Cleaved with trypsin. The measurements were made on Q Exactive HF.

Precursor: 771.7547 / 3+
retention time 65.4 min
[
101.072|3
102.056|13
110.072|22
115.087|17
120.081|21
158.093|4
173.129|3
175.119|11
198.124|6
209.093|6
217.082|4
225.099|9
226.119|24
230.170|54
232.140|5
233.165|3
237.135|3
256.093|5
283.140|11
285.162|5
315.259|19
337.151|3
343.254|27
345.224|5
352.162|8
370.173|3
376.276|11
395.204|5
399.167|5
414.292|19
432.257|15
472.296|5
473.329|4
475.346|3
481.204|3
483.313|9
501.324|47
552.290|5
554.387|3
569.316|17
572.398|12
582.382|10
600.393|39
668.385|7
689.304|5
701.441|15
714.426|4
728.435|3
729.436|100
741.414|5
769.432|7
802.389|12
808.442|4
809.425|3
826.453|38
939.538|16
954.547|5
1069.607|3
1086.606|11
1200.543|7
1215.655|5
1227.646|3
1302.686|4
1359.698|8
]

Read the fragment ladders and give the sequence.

A precursor at m/z 771.7547 with charge 3+ means a neutral mass of 2312.242 Da.

Starting from water plus a proton (19.018), the y series reads from the C-terminus:
y1 175.119: +156.101 = R
y2 232.140: +57.021 = G
y3 345.224: +113.084 = L/I
y4 432.257: +87.033 = S
y5 569.316: +137.059 = H
y6 668.385: +99.069 = V
y7 769.432: +101.047 = T
y8 826.453: +57.021 = G
y9 939.538: +113.085 = L/I
y10 1086.606: +147.068 = F
y11 1215.655: +129.049 = E
y12 1302.686: +87.031 = S
y13 1359.698: +57.012 = G
Gap from the last y ion to MH+: 953.55 = a stretch of undetermined residues

b ladder as read from the N-terminus, with a proton (1.007) as the base:
b1 343.254: +342.247 = L/I with the terminal +229.16
b2 414.292: +71.038 = A
b3 501.324: +87.032 = S
b4 600.393: +99.069 = V
b5 729.436: +129.043 = E
b7 954.547: +225.111 = perhaps P + Q (order unknown)
b 1227.646: +273.099 = perhaps C(+57.02) + L/I, or S + W (order unknown)

Combined: (tmt)-LASVE[gap 225.111]GSEFLGTVHSLGR. These steps give only the mass of each gap. Read L as L or I.

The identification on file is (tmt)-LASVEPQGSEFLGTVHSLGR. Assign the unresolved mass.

225.111 = PQ (calculated 225.111)
Total: 2312.233 Da calculated, 2312.242 Da from the precursor.

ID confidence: 0.99
Explained peaks: immonium Q at 101.072 | immonium E at 102.056 | immonium H at 110.072 | immonium F at 120.081 | y1-NH3 at 158.093 | y1 at 175.119 | internal PQ-CO at 198.124 | internal SE at 217.082 | internal HS at 225.099 | internal PQ at 226.119 | cleaved tag at 230.170 | y2 at 232.140 | internal VH at 237.135 | internal PQG at 283.140 | y5^2 at 285.162 | a1 at 315.259 | b1 at 343.254 | y3 at 345.224 | internal PQGS at 370.173 | internal GTVH at 395.204 | b2 at 414.292 | y4 at 432.257 | a3 at 473.329 | b3-H2O at 483.313 | b3 at 501.324 | y5-NH3 at 552.290 | y5 at 569.316 | a4 at 572.398 | b4-H2O at 582.382 | b4 at 600.393 | y6 at 668.385 | a5 at 701.441 | b5 at 729.436 | y7 at 769.432 | y8-H2O at 808.442 | y8-NH3 at 809.425 | y8 at 826.453 | y9 at 939.538 | b7 at 954.547 | y10 at 1086.606 | y11 at 1215.655 | b10 at 1227.646 | y12 at 1302.686 | y13 at 1359.698
Probable second peptide in the scan: (tmt)-LPWDIPEQC(cam)R, charge 2, m/z 771.90; its peaks: y5 at 689.304 | b4 at 741.414 | y6 at 802.389 | y9 at 1200.543